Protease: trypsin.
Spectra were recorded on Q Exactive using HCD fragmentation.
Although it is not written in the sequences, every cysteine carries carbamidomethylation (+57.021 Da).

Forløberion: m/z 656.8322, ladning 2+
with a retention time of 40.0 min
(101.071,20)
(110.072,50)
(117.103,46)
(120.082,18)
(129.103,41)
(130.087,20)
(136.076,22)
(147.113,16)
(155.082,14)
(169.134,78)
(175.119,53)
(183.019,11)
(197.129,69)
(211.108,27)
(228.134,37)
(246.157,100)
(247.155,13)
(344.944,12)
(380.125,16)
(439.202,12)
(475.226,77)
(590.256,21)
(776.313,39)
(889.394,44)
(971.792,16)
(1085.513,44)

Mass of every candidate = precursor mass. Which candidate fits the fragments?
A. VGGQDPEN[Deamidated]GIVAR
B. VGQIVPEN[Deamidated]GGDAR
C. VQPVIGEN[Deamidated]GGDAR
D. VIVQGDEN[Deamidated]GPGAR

VQPVIGEN[Deamidated]GGDAR, candidate C. For the b and y ions, the match counts are 2 for A, 4 for B, 8 for C and 2 for D.

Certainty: 0.99
Annotated peaks: y1 (175.12), y2 (246.16), y5 (475.23), y6 (590.26), y8 (776.31), y9 (889.39), y11 (1085.51), b2 (228.13), b2-NH3 (211.11), internal-PV-CO (169.13), internal-PV (197.13), Q immonium (101.07)